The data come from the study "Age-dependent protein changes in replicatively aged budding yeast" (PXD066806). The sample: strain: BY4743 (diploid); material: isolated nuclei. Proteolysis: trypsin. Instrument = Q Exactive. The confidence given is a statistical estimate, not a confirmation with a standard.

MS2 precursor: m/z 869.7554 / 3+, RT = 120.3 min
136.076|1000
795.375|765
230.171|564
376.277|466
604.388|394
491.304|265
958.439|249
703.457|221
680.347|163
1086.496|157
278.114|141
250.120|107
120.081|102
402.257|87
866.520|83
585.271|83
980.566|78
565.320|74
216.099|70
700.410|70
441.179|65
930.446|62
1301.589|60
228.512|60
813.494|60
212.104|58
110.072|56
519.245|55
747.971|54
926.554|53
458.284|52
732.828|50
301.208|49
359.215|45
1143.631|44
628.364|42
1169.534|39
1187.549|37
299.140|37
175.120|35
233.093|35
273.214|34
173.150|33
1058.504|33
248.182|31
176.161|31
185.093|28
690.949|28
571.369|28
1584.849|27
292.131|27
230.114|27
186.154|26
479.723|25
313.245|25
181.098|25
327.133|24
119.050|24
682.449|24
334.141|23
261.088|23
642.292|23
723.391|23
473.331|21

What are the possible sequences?
* (tmt)-ATYDDYQTNYYNYVIDK(tmt) | firm, 99%

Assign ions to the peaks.
136.076 (imm(Y)), 212.104 (QT-H2O internal), 216.099 (TN internal), 230.114 (QT internal), 230.171 (intact tag), 250.120 (NY-CO internal), 273.214 (a1), 278.114 (NY internal), 292.131 (YQ internal), 299.140 (YY-CO internal), 301.208 (b1), 327.133 (YY internal), 376.277 (y1), 402.257 (b2), 441.179 (NYY internal), 491.304 (y2), 565.320 (b3), 604.388 (y3), 680.347 (b4), 703.457 (y4), 795.375 (b5), 866.520 (y5), 930.446 (a6), 958.439 (b6), 980.566 (y6), 1058.504 (a7), 1086.496 (b7), 1143.631 (y7), 1169.534 (b8-H2O), 1187.549 (b8), 1301.589 (b9)

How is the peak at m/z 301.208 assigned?
m/z 301.208 represents b1, namely the first residue (A), charge 1+.